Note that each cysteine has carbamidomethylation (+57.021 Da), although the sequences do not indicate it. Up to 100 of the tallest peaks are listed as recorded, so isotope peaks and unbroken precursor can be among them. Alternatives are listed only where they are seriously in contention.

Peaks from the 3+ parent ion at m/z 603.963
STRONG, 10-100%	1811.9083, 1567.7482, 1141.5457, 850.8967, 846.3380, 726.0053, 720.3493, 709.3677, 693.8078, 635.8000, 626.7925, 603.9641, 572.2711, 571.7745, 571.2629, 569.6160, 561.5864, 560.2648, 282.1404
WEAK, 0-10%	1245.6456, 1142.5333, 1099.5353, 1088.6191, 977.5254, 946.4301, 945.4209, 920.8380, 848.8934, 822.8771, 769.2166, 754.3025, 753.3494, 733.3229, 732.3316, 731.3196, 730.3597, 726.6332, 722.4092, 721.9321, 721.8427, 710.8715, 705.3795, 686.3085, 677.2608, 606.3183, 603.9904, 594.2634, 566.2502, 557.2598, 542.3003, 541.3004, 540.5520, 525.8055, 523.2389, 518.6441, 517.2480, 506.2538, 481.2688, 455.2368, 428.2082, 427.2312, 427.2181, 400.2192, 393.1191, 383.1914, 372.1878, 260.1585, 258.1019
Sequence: LQ(deam)QGLQPVVDHATCSR
Probability correct: 75%
Other contenders: LQQ(deam)GLQPVVDHATCSR (20%)
Same sequence; the site is what is uncertain.
Protein match: Chymotrypsin-C (CTRC, Q99895); Location: 173-188; Organism: Homo sapiens
Peak identities for the leading candidate: 1567.7482 y14, 720.3493 y13++, 626.7925 y11-NH3++, 603.9641 parent+++, 846.3380 y7, 1141.5457 y10, 571.2629 y10++, 848.8934 y15++, 523.2389 y4, 731.3196 y6, 400.2192 a4, 428.2082 b4, 594.2634 y5, 945.4209 y8, 541.3004 b5, 946.4301 y8 M+1

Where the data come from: The proteins underwent trypsin digestion.